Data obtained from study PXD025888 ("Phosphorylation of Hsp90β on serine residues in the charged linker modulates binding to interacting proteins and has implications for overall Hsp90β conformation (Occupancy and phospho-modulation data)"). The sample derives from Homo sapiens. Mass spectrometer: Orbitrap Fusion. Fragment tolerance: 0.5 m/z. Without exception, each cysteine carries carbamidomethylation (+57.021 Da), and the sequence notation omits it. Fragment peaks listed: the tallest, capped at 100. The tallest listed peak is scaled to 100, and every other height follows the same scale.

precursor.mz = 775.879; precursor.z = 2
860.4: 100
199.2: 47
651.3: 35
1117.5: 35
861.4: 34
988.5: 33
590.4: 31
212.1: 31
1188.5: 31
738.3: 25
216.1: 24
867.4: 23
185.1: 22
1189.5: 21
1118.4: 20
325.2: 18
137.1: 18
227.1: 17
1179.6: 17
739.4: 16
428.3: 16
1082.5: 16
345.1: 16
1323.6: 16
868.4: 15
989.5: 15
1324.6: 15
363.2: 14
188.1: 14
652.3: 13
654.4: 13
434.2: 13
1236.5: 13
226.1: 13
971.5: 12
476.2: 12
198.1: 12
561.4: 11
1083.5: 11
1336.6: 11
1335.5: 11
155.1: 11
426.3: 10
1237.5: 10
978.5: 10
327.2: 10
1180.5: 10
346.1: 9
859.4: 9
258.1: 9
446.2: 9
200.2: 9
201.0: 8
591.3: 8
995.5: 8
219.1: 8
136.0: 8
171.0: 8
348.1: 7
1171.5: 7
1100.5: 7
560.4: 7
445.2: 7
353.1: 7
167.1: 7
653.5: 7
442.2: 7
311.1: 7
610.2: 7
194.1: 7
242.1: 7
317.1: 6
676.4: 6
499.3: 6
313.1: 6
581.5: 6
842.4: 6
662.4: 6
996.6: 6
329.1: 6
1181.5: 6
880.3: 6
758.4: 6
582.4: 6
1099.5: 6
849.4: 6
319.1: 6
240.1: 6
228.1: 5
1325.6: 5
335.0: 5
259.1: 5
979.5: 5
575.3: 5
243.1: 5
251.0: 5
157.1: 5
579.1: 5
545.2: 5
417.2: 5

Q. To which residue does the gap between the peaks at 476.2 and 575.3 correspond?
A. The difference is 99.1, which corresponds to valine (V), residue mass 99.1.

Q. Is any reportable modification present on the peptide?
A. Yes, as follows: a heavy SILAC label on R14.

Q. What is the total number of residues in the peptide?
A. Residue count: 14.

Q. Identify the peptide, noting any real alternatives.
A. NTFAEQPSTVGYAR(+10)
Probability correct: 99%

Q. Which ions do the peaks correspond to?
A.
185.1  y1
476.2  y4
575.3  y5
676.4  y6
860.4  y8
988.5  y9
1117.5  y10
1188.5  y11
1335.5  y12
216.1  b2
363.2  b3
434.2  b4
167.1  y1-H2O
842.4  y8-H2O
971.5  y9-NH3
1099.5  y10-H2O
1100.5  y10-NH3
1171.5  y11-NH3
198.1  b2-H2O
199.2  b2-NH3
345.1  b3-H2O
417.2  b4-NH3
545.2  b5-H2O
188.1  a2
136.0  immonium Y
861.4  y8 isotope
989.5  y9 isotope
1118.4  y10 isotope
1189.5  y11 isotope
1336.6  y12 isotope